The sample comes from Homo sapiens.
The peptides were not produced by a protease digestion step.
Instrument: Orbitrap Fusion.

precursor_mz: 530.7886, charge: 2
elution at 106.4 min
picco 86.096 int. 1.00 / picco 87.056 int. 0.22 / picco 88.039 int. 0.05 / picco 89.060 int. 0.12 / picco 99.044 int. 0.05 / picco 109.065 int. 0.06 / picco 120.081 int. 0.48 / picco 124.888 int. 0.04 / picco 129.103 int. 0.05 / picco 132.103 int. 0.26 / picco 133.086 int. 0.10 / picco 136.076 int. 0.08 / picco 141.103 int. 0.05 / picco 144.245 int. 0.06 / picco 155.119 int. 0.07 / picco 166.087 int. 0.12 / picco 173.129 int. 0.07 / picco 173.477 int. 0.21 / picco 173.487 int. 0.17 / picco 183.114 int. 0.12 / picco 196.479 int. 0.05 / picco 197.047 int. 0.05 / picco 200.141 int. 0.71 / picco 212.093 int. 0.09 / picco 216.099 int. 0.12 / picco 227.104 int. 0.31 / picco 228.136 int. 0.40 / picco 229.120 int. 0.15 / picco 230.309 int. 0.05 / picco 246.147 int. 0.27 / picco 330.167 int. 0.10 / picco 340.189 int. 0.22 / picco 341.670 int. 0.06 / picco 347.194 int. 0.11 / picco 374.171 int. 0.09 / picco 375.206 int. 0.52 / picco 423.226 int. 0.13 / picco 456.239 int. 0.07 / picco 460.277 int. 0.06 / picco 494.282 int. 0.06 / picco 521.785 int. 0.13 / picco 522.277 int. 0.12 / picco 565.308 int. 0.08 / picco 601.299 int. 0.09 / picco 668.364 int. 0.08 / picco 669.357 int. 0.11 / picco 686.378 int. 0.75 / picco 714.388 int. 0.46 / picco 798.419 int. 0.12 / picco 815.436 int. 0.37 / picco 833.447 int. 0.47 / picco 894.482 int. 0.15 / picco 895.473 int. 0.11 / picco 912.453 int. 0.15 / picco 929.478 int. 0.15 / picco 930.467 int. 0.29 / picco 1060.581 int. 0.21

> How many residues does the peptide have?
Number of residues: 9.

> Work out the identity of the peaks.
86.10 is immonium L/I, 87.06 is a1, 120.08 is immonium F, 132.10 is y1, 200.14 is a2, 216.10 is internal-TN, 227.10 is internal-PE, 228.14 is b2, 229.12 is y2-NH3, 246.15 is y2, 330.17 is y3-NH3, 340.19 is internal-PEL, 347.19 is y3, 374.17 is internal-FPE, 375.21 is b3, 460.28 is y4, 521.79 is p-H2O²⁺, 522.28 is p-NH3²⁺, 601.30 is b5, 668.36 is y6-H2O, 669.36 is y6-NH3, 686.38 is y6, 714.39 is b6, 815.44 is b7, 833.45 is y7, 912.45 is b8-NH3, 929.48 is b8, 1060.58 is p

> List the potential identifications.
NLFPELTNL (firm)

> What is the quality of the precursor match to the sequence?
The computed m/z is 530.7873; the error is therefore +2.4 ppm.